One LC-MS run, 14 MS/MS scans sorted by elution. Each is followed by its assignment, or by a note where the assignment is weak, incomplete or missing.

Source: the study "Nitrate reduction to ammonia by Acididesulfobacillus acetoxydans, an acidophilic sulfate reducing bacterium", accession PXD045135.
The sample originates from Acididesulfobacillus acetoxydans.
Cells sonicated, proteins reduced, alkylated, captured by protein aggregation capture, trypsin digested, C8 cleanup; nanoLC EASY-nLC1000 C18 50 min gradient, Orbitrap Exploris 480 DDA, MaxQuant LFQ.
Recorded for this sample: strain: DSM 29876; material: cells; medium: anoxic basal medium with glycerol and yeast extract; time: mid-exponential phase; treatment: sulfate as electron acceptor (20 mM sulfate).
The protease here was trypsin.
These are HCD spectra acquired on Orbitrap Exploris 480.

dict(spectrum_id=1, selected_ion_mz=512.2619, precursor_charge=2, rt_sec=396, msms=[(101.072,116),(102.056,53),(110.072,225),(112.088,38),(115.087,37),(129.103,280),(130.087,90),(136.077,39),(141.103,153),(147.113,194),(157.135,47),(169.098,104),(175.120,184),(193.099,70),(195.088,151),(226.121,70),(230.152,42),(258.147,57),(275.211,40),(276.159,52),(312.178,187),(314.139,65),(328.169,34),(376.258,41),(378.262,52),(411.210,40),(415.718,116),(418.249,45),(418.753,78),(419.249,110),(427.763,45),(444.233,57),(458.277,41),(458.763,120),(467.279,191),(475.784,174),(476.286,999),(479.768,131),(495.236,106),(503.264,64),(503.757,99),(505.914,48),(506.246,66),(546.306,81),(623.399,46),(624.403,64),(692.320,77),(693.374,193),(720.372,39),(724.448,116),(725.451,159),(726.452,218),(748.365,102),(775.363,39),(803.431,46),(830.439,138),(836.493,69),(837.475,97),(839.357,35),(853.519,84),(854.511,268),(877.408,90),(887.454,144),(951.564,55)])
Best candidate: none found

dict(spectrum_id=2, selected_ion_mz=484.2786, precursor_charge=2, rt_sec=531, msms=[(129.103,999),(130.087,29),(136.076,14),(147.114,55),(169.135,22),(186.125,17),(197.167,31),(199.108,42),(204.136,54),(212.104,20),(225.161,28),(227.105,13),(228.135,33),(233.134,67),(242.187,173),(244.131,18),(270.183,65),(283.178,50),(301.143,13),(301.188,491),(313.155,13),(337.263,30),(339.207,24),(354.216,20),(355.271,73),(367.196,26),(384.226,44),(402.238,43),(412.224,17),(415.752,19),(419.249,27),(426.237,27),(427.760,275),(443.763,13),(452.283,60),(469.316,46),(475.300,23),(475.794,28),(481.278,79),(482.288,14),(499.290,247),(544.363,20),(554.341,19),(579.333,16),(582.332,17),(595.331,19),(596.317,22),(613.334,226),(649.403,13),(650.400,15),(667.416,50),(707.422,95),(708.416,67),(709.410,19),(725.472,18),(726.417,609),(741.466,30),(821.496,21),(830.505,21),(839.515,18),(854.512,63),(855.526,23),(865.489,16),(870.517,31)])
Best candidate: unidentified
Part of the spectrum fits: LKLNPTPGK, 2+, precursor 484.30. Ions: 147.114 is y1, 204.136 is y2, 242.187 is b2, 301.188 is y3, 355.271 is b3, 402.238 is y4, 469.316 is b4, 499.290 is y5, 613.334 is y6, 667.416 is b6, 726.417 is y7, 854.512 is y8

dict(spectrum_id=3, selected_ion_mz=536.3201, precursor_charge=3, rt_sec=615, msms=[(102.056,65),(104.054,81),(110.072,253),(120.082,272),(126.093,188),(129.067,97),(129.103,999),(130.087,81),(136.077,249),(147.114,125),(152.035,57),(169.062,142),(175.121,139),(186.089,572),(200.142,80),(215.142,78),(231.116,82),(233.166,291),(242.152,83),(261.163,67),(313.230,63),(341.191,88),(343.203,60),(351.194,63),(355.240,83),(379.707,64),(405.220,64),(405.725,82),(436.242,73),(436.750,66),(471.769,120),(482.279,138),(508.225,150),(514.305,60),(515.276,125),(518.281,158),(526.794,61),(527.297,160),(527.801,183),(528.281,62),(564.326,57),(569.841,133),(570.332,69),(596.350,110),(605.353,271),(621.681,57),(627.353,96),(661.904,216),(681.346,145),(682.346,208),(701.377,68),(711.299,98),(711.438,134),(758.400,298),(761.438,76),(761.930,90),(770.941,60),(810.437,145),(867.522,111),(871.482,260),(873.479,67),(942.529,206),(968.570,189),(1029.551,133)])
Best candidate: GQVLAK(+42.01)TGSIKPHTK
P(correct): 0.95
Peaks accounted for: 147.114 is y1, 482.279 is y4, 867.522 is y8, 968.570 is y9, 569.841 is y10++, 605.353 is y11++, 661.904 is y12++, 711.438 is y13++, 186.089 is b2, 129.103 is y1-H2O, 130.087 is y1-NH3, 596.350 is y11-H2O++, 169.062 is b2-NH3, 343.203 is internal AK(+42.01)T, 355.240 is internal LAK(+42.01), 110.072 is H immonium, 126.093 is K(ac)-NH3 immonium
Probably co-isolated: KAIGHEFIR, 2+, precursor 535.82. Ions: 175.121 is y1, 200.142 is b2, 313.230 is b3, 564.326 is y4, 758.400 is y6, 942.529 is y8

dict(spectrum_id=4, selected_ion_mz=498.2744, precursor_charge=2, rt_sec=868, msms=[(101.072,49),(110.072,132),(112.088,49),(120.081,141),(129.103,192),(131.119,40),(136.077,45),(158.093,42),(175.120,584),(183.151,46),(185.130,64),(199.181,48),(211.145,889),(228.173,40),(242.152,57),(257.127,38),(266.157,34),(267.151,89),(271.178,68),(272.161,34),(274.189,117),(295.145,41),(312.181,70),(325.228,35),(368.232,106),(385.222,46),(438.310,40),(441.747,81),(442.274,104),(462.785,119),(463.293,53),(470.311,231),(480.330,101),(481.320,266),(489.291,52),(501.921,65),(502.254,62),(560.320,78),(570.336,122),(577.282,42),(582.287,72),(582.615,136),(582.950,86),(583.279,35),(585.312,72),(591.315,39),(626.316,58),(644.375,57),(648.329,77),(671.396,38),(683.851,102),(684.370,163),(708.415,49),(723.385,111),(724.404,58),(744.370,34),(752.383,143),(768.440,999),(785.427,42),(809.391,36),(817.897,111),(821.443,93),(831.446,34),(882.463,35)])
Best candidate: LAGADQKHR
P(correct): 0.35
Alternative assignments: TGIYAAGSVR with an M+1 precursor [0.10]
Peaks accounted for (first sequence): 175.120 is y1, 312.181 is y2, 882.463 is y8, 185.130 is b2, 242.152 is b3, 684.370 is b7, 821.443 is b8, 158.093 is y1-NH3, 101.072 is Q immonium, 110.072 is H immonium, 112.088 is R-NH3 immonium

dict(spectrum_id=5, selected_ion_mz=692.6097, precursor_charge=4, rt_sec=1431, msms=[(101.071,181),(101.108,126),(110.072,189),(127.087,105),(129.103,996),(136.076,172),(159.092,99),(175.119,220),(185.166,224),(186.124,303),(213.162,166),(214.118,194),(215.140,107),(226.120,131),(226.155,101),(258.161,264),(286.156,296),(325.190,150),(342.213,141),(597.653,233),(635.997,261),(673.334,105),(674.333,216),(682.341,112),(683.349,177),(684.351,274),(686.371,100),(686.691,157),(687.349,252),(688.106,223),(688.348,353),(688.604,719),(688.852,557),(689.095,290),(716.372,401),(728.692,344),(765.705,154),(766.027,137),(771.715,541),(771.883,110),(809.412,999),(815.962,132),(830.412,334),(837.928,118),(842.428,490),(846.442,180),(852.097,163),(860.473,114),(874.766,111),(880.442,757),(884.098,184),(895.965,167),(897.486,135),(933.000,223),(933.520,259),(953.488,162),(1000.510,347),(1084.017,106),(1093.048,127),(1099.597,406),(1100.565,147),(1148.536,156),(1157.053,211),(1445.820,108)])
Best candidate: KNVLEYDDVMNQQREVIYAQRR
P(correct): 0.90
Peaks accounted for: 175.119 is y1, 846.442 is y13++, 895.965 is y14++, 597.653 is y14+++, 953.488 is y15++, 635.997 is y15+++, 674.333 is y16+++, 728.692 is y17+++, 1157.053 is y18++, 771.715 is y18+++, 809.412 is y19+++, 842.428 is y20+++, 880.442 is y21+++, 342.213 is b3, 837.928 is y13-NH3++, 1084.017 is y17-NH3++, 1148.536 is y18-NH3++, 226.120 is b2-NH3, 325.190 is b3-NH3, 101.108 is a1, 688.106 is parent-H2O++++, 688.348 is parent-NH3++++, 185.166 is internal VL-CO, 186.124 is internal NV-CO, 213.162 is internal VL, 214.118 is internal NV, 101.071 is Q immonium, 136.076 is Y immonium, 688.604 is parent-NH3++++ M+1, 688.852 is parent-NH3++++ M+2

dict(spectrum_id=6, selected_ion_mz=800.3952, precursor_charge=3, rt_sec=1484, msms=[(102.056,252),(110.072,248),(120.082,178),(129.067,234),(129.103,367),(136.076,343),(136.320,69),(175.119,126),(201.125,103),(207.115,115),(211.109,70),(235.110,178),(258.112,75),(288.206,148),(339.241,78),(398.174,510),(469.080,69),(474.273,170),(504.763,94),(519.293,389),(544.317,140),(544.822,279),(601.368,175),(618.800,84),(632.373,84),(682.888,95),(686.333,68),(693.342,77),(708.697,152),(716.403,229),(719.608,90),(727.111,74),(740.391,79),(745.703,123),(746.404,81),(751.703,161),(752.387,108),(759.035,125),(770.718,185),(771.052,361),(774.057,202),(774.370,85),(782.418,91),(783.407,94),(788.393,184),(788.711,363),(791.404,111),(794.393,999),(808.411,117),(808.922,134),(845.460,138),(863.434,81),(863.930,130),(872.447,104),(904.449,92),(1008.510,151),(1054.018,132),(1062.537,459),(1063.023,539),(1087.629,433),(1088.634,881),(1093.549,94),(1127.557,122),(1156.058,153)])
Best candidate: unidentified

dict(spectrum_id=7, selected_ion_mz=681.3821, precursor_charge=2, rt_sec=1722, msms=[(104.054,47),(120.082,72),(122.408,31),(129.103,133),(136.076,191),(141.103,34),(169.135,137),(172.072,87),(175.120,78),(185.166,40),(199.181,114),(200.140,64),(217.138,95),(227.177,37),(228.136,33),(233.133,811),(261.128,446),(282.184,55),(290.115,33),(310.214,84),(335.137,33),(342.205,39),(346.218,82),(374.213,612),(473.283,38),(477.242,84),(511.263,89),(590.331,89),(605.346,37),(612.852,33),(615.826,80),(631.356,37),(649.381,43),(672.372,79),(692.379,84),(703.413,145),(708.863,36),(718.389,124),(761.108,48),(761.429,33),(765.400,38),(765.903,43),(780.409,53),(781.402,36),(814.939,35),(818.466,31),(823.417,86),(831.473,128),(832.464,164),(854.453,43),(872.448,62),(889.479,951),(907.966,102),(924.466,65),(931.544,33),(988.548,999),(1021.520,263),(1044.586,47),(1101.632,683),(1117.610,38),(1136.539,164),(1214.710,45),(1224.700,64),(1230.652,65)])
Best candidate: M(+15.99)IIVGELINSTR
P(correct): 0.80
Alternative assignments: M(+15.99)LIVGELINTSR [0.20]
Peaks accounted for (first sequence): 175.120 is y1, 477.242 is y4, 590.331 is y5, 703.413 is y6, 832.464 is y7, 889.479 is y8, 988.548 is y9, 1101.632 is y10, 1214.710 is y11, 261.128 is b2, 374.213 is b3, 473.283 is b4, 872.448 is y8-NH3, 310.214 is b3-CH4SO, 233.133 is a2, 346.218 is a3, 649.381 is parent-CH4SO++, 672.372 is parent-H2O++, 199.181 is internal II-CO, 200.140 is internal IN-CO, 227.177 is internal II, 228.136 is internal IN, 104.054 is M immonium
Probably co-isolated: GNYFSELGENVISAKQER, 3+, precursor 681.01. Ions: 172.072 is b2, 335.137 is b3, 631.356 is y5, 718.389 is y6, 831.473 is y7, 1044.586 is y9, 1230.652 is y11

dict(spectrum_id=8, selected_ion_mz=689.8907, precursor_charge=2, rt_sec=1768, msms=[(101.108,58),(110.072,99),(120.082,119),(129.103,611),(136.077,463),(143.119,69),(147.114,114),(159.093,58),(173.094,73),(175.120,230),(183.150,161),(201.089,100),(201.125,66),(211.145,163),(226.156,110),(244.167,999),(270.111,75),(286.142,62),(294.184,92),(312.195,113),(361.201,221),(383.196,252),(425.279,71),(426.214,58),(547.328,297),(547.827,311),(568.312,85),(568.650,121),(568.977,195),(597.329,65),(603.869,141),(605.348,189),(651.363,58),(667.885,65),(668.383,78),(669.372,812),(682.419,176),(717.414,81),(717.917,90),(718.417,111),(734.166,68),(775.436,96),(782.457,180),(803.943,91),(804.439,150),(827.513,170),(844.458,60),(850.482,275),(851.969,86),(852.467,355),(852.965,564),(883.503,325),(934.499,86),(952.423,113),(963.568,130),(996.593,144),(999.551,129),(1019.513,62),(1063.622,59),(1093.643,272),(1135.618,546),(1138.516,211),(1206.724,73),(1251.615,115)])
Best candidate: unidentified

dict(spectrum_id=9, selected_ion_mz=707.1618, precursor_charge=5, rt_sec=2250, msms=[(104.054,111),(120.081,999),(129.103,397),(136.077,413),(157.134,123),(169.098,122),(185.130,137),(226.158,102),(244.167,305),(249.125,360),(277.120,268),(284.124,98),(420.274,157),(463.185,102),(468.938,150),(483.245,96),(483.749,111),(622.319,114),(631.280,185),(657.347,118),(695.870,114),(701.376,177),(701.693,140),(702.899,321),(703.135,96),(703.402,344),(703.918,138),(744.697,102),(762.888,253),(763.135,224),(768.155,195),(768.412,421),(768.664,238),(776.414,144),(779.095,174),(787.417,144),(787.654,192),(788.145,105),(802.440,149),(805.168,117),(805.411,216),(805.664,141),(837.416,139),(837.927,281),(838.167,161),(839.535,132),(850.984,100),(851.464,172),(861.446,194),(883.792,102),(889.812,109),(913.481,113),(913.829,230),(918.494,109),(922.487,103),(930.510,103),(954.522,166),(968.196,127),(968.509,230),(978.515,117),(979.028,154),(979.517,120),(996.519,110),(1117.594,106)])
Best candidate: FEADPAYADFATMMVKTHLSLTHDPTLKGVPK
P(correct): 0.90
Peaks accounted for: 244.167 is y2, 839.535 is y8, 420.274 is y8++, 802.440 is y22+++, 851.464 is y23+++, 889.812 is y24+++, 913.481 is y25+++, 277.120 is b2, 463.185 is b4, 631.280 is b6, 129.103 is y1-H2O, 226.158 is y2-H2O, 249.125 is a2, 284.124 is internal ADP, 104.054 is M immonium, 120.081 is F immonium, 136.077 is Y immonium

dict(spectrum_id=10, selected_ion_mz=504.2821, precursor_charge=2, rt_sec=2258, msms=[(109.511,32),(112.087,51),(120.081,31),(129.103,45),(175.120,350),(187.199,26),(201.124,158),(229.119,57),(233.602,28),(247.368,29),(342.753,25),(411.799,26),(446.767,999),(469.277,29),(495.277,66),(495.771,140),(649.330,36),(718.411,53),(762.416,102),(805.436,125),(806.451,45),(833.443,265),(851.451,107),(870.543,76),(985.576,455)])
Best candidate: no peptide assigned

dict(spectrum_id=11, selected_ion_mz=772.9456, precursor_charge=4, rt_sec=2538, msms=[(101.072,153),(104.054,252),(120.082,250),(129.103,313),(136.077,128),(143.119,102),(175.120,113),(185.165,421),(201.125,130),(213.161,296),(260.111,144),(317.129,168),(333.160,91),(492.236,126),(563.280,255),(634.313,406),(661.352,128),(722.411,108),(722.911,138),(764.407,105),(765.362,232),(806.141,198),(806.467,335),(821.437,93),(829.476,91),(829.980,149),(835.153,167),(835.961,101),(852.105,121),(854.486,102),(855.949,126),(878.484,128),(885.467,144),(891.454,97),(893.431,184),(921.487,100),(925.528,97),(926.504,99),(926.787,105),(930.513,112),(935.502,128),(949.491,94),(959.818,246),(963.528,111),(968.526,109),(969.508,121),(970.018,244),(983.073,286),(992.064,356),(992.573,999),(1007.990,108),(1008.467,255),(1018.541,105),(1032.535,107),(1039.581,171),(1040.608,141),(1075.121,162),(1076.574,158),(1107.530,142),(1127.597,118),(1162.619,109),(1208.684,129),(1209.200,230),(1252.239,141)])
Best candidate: MQGIGVSPGIAIGEALVLKDVPSVLPERSR
P(correct): 0.55
Peaks accounted for: 175.120 is y1, 1040.608 is y9, 983.073 is y18++, 1075.121 is y20++, 1208.684 is y23++, 806.141 is y23+++, 1252.239 is y24++, 835.153 is y24+++, 260.111 is b2, 317.129 is b3, 925.528 is y8-H2O, 926.504 is y8-NH3, 101.072 is Q immonium, 104.054 is M immonium

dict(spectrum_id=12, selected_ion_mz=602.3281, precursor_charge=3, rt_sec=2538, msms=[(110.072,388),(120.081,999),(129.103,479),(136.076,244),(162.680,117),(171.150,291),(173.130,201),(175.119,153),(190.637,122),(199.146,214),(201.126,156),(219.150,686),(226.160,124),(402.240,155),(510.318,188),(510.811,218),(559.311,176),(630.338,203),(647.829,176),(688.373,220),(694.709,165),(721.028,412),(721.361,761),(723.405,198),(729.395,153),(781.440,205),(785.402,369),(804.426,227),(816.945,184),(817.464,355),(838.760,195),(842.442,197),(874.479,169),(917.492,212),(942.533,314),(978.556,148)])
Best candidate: no peptide assigned

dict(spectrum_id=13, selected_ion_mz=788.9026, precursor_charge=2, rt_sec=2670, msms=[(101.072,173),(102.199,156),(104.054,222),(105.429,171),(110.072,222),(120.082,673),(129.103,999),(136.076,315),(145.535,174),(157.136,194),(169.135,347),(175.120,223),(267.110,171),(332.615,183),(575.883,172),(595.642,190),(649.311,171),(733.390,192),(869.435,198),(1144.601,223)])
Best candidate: no reliable match

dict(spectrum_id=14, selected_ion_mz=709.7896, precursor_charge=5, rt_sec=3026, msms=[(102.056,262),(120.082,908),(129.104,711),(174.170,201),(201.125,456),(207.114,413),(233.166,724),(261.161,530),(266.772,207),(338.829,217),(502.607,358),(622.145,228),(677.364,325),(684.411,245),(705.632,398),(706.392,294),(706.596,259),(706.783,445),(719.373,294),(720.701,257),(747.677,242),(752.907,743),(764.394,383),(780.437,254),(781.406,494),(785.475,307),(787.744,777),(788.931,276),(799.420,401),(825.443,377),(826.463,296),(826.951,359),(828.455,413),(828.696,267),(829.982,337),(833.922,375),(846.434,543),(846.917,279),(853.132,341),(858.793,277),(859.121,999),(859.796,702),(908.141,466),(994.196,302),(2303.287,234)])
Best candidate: unassigned